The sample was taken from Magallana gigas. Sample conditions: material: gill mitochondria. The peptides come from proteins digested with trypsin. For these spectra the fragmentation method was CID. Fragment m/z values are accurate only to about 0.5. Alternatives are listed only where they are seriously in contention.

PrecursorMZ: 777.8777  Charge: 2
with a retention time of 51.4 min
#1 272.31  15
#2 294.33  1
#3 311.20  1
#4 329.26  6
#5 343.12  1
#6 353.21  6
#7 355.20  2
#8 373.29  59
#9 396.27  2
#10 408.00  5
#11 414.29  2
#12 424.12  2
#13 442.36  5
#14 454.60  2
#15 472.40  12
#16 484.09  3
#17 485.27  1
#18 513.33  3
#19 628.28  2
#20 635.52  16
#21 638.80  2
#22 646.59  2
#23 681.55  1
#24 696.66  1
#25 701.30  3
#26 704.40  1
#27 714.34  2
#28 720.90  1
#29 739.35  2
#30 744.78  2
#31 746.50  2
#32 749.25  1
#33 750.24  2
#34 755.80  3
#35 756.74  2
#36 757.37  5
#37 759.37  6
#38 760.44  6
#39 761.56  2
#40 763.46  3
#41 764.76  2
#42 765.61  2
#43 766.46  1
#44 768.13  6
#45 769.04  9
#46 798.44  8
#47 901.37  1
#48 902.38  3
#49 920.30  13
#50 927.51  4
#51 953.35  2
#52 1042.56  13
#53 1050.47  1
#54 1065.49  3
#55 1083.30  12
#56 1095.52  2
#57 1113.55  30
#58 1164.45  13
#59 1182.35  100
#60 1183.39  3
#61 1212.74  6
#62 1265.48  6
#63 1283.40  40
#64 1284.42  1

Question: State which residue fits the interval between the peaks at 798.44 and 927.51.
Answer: Difference 129.07, in line with glutamate (E) (residue mass 129.04).

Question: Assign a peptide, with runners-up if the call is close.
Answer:
- GGDLVADEYYVTPR (very strong)

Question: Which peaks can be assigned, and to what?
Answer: y2+ 272.31, y3+ 373.29, y4+ 472.40, y5+ 635.52, y6+ 798.44, y7+ 927.51, y8+ 1042.56, y9+ 1113.55, y10+ 1212.74, b5+ 442.36, b6+ 513.33, b7+ 628.28, b8+ 757.37, b9+ 920.30, b10+ 1083.30, b11+ 1182.35, b12+ 1283.40, y9-H2O+ 1095.52, b5-H2O+ 424.12, b9-H2O+ 902.38, b10-H2O+ 1065.49, b11-H2O+ 1164.45, b12-H2O+ 1265.48, precursor-H2O++ 769.04, b11+ 13C 1183.39, b12+ 13C 1284.42

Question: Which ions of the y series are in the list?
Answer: y2, y3, y4, y5, y6, y7, y8, y9 and y10.